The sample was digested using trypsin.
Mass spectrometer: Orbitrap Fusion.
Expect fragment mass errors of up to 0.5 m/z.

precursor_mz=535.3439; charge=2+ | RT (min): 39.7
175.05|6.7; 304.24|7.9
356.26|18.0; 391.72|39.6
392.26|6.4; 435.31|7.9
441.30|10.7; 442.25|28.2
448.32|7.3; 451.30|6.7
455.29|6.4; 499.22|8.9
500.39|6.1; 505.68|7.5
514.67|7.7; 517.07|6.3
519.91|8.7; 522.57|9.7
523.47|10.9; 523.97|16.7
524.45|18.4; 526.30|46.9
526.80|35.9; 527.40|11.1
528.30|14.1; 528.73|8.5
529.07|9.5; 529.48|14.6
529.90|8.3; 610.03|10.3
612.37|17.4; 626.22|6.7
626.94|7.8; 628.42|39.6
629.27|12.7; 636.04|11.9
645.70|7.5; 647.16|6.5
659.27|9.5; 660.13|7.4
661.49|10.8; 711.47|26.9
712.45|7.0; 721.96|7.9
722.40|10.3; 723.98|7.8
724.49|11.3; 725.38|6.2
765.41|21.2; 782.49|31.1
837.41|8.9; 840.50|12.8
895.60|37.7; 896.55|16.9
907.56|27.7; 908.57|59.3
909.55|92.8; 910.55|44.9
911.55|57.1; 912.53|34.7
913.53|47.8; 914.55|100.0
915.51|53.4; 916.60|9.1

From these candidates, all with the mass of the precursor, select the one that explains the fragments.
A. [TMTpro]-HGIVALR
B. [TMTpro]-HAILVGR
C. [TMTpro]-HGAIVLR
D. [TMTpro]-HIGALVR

Which one? A, [TMTpro]-HGIVALR. Count the b and y ions that match: 11 for A, 6 for B, 9 for C and 6 for D.

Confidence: 0.98
Matched peaks:
- 526.30: precursor-H2O++
- 391.72: b5++
- 628.42: y6
- 895.60: b6
- 782.49: b5
- 442.25: b1
- 711.47: b4
- 356.26: b4++
- 612.37: b3
- 896.55: b6 M+1
- 629.27: y6 M+1
- 441.30: y4-NH3
- 499.22: b2
- 448.32: b6++
- 712.45: b4 M+1
- 175.05: y1